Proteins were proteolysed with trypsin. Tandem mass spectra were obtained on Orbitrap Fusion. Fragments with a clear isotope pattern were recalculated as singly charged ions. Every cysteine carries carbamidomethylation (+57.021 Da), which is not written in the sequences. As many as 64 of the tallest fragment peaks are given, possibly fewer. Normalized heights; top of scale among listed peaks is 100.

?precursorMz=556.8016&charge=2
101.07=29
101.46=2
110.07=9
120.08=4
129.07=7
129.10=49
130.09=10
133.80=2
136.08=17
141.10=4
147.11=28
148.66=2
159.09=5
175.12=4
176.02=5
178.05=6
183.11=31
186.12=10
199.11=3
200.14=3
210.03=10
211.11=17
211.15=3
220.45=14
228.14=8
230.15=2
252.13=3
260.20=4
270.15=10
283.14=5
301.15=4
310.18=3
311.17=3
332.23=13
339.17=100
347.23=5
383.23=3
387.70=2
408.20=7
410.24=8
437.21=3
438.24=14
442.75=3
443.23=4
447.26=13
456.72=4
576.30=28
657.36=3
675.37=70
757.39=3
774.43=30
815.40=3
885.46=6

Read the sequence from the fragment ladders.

Taking the precursor at m/z 556.8016 with its charge of 2+, we get a neutral mass of 1111.589 Da.

The y series is read from the C-terminus and starts from water plus a proton (19.018):
y1 147.11: +128.09 = K
y3 332.23: +185.12 = tentatively G + K, order unknown
y4 447.26: +115.03 = D
y5 576.30: +129.04 = E
y6 675.37: +99.07 = V
y7 774.43: +99.06 = V
From the last y ion to the whole peptide (MH+): 338.17 = a gap that this step does not resolve

Reading from the N-terminal end, the b series starts at a proton (1.007):
b? 211.11: +210.10 = a gap that this step does not resolve
b? 339.17: +128.06 = Q
b? 438.24: +99.07 = V

Putting the steps together: [210.10 Da]QVVED[185.12 Da]K. This is not a full sequence.

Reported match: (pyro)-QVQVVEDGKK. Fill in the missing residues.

210.10 = (pyro)-QV (calculated 210.100)
185.12 = GK (calculated 185.116)
The peptide's calculated mass is 1111.587 Da.

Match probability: 99%
Fragment annotation: [(147.11, "y1 +K"), (332.23, "y3 +GK"), (447.26, "y4 +D"), (576.30, "y5 +E"), (675.37, "y6 +V"), (774.43, "y7 +V"), (211.11, "b2 +(pyro)-QV"), (339.17, "b3 +Q"), (438.24, "b4 +V"), (129.10, "y1-H2O"), (130.09, "y1-NH3"), (657.36, "y6-H2O"), (885.46, "y8-NH3"), (442.75, "y8-H2O++"), (183.11, "a2"), (311.17, "a3"), (410.24, "a4"), (186.12, "internal GK"), (200.14, "internal VQ-CO"), (228.14, "internal VQ"), (301.15, "internal DGK"), (101.07, "imm. Q")]